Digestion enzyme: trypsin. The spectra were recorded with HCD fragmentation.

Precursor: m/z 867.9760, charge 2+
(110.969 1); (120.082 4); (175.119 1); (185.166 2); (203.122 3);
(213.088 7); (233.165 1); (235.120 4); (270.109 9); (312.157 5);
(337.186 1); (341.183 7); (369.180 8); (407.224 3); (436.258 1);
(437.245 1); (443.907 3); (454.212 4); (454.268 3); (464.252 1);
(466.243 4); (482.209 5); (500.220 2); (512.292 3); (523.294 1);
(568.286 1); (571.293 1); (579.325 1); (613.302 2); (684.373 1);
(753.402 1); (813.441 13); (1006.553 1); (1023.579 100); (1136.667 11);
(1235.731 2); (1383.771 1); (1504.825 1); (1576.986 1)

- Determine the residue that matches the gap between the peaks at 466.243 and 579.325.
  The difference is 113.082, which corresponds to leucine or isoleucine (L/I), residue mass 113.084.

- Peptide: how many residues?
  16 residues in total.

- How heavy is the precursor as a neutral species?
  1733.937 Da, where the mass equals 2 times (m/z − 1.00728).

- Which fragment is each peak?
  [(175.119, "y1"), (203.122, "a2"), (213.088, "internal-PD"), (235.120, "internal-PH"), (270.109, "internal-GPD"), (312.157, "internal-PDV"), (369.180, "internal-VGPD"), (466.243, "y4"), (482.209, "b5-H2O"), (500.220, "b5"), (512.292, "y9^2+"), (568.286, "internal-PHIYG"), (579.325, "y5"), (813.441, "y7"), (1006.553, "y9-NH3"), (1023.579, "y9"), (1136.667, "y10"), (1235.731, "y11"), (1504.825, "y14")]

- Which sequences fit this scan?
  MVGPDVIPLPHIYGAR
Est. probability: 0.99

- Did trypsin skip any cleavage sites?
  None present.

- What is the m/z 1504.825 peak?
  The annotation at m/z 1504.825 is y14, which stands for the last 14 residues (GPDVIPLPHIYGAR), charge 1+.